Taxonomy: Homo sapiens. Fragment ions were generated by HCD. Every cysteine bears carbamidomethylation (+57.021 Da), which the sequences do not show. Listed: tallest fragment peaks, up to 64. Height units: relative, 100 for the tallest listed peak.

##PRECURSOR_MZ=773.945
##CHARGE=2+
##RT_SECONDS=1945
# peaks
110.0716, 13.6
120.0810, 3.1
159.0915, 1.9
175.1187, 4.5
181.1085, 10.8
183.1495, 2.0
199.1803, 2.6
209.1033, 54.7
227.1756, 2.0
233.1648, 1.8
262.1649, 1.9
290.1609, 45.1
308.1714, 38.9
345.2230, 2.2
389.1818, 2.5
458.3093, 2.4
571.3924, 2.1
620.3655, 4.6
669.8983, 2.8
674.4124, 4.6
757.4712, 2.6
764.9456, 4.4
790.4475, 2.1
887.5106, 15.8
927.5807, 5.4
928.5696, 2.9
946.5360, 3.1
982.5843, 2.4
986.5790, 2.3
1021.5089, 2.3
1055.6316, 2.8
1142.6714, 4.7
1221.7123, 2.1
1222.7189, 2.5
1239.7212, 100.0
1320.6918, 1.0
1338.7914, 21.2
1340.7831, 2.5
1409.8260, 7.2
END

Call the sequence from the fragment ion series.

With a charge of 2+, the precursor at m/z 773.945 amounts to 1545.875 Da as a neutral molecule.

Start at 19.018 (water plus a proton) and follow the y series from the C-terminus:
y1 175.1187: +156.1009 = R
y3 345.2230: +170.1043 = a gap that fits A + V, or G + L/I (order open)
y4 458.3093: +113.0863 = L/I
y5 571.3924: +113.0831 = L/I
y6 757.4712: +186.0788 = W
y8 927.5807: +170.1095 = a gap that fits A + V, or G + L/I (order open)
y9 1055.6316: +128.0509 = Q
y10 1142.6714: +87.0398 = S
y11 1239.7212: +97.0498 = P
y12 1338.7914: +99.0702 = V
y13 1409.8260: +71.0346 = A
End of the y ladder to MH+: 137.06 = H

Reading the b ions from the N-terminus, with a proton (1.007) as the start:
b2 209.1033: +208.0960 = a gap that fits A + H (order open)
b3 308.1714: +99.0681 = V

These steps get as far as HAVPSQ<gap 170.1095>WLL<gap 170.1043>R, leaving the gaps open. L is written for L/I.

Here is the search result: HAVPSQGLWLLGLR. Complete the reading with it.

GL weighs 170.106, for the gap of 170.1095.
GL weighs 170.106, for the gap of 170.1043.
The peptide's calculated mass is 1545.878 Da.

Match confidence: 99%
Annotation: y1 = 175.1187, y3 = 345.2230, y4 = 458.3093, y5 = 571.3924, y6 = 757.4712, y8 = 927.5807, y9 = 1055.6316, y10 = 1142.6714, y11 = 1239.7212, y11(2+) = 620.3655, y12 = 1338.7914, y12(2+) = 669.8983, y13 = 1409.8260, b2 = 209.1033, b3 = 308.1714, y11-H2O = 1221.7123, b3-H2O = 290.1609, a2 = 181.1085, prec-H2O(2+) = 764.9456, int. LL-CO = 199.1803, int. LL = 227.1756, H immonium = 110.0716, W immonium = 159.0915, y11-H2O M+1 = 1222.7189